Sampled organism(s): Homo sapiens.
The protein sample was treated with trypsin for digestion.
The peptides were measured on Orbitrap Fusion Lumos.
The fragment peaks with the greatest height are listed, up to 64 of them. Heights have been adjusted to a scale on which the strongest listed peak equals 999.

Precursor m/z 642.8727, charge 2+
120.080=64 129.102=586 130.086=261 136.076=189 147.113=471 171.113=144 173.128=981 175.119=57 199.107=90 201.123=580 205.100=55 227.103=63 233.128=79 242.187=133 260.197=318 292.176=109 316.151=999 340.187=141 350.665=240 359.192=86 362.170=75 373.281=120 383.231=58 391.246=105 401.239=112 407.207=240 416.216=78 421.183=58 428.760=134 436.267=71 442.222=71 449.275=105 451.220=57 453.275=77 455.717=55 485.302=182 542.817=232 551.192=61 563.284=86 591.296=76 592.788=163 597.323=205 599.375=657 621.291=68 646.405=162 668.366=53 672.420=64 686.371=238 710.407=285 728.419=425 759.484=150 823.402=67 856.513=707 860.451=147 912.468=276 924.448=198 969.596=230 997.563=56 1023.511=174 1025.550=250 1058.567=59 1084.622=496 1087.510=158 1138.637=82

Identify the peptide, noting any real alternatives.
{"SLDIKEPEILK": "very high, 99%"}

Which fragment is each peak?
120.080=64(unassigned) 129.102=586(y1-18) 130.086=261(y1-17) 136.076=189(unassigned) 147.113=471(y1) 171.113=144(unassigned) 173.128=981(a2) 175.119=57(unassigned) 199.107=90(internal EP-28) 201.123=580(b2) 205.100=55(unassigned) 227.103=63(internal EP) 233.128=79(unassigned) 242.187=133(y2-18) 260.197=318(y2) 292.176=109(unassigned) 316.151=999(b3) 340.187=141(internal PEI) 350.665=240(unassigned) 359.192=86(unassigned) 362.170=75(unassigned) 373.281=120(y3) 383.231=58(unassigned) 391.246=105(unassigned) 401.239=112(unassigned) 407.207=240(unassigned) 416.216=78(unassigned) 421.183=58(unassigned) 428.760=134(y7^2) 436.267=71(unassigned) 442.222=71(unassigned) 449.275=105(unassigned) 451.220=57(unassigned) 453.275=77(unassigned) 455.717=55(unassigned) 485.302=182(y8^2) 542.817=232(y9^2) 551.192=61(unassigned) 563.284=86(unassigned) 591.296=76(unassigned) 592.788=163(unassigned) 597.323=205(unassigned) 599.375=657(y5) 621.291=68(unassigned) 646.405=162(unassigned) 668.366=53(b6-18) 672.420=64(unassigned) 686.371=238(b6) 710.407=285(y6-18) 728.419=425(y6) 759.484=150(unassigned) 823.402=67(unassigned) 856.513=707(y7) 860.451=147(unassigned) 912.468=276(b8) 924.448=198(unassigned) 969.596=230(y8) 997.563=56(unassigned) 1023.511=174(unassigned) 1025.550=250(b9) 1058.567=59(unassigned) 1084.622=496(y9) 1087.510=158(unassigned) 1138.637=82(b10)

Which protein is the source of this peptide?
Testis-expressed protein 2 (TEX2, Q8IWB9), residues 538 to 548.

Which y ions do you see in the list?
y1, y2, y3, y5, y6, y7, y8 and y9.

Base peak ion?
You are looking at b3 at m/z 316.151, which corresponds to the first 3 residues (SLD), charge 1+.

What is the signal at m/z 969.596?
m/z 969.596 corresponds to y8, i.e. the last 8 residues (IKEPEILK), charge 1+.